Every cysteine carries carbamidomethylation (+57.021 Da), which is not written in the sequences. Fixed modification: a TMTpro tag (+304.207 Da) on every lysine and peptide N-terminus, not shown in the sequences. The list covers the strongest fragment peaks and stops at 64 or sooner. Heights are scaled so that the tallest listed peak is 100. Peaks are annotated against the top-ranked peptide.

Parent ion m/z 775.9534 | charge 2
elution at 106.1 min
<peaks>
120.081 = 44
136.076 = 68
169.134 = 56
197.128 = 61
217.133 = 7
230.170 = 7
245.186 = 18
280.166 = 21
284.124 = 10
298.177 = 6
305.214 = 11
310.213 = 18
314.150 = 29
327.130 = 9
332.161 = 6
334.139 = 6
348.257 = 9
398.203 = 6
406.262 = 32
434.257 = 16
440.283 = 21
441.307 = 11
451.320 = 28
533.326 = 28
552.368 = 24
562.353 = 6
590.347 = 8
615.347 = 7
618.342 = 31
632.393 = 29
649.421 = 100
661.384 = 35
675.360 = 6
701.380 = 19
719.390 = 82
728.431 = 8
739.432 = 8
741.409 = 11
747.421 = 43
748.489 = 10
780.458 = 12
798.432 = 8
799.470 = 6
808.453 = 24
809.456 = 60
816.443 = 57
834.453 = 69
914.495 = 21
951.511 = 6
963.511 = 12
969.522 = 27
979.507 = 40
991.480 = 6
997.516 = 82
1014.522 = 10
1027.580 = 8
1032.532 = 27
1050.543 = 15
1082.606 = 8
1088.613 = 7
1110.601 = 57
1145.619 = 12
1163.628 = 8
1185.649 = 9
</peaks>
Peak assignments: b6 at 997.52 | b5 at 834.45 | Imm-Y at 136.08 | b5-H2O at 816.44 | b7 at 1110.60 | b4 at 747.42 | b6-H2O at 979.51 | a1 at 406.26 | b3 at 632.39 | b2 at 533.33 | a6 at 969.52 | y2 at 245.19 | internal LPV at 310.21 | b1 at 434.26 | intact tag at 305.21 | y4 at 441.31 | a7 at 1082.61
First choice: EVVDSYLPVIL
Probability correct: 99%
Alternative assignments: n/a
Formula: C67[13C]7H120N12[15N]2O21
Calculated mass: 1549.8928 Da
Error: -0.4 ppm
Intensity explained: 40%
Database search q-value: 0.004
Measured neutral mass: 1549.892 Da
Peptide ends: one end was not made by the enzyme

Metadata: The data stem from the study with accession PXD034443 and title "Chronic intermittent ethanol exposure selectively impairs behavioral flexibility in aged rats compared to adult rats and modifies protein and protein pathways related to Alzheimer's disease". Source organism: Rattus norvegicus. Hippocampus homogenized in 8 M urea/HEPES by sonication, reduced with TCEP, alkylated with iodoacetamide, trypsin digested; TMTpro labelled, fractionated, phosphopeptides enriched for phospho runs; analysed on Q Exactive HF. Conditions of this sample: material: hippocampus; time: aged (70 weeks old at start); tmt mix: ethanol gavage and water gavage rats; fraction: 24. Proteins were digested with trypsin. The spectra were recorded on Q Exactive HF.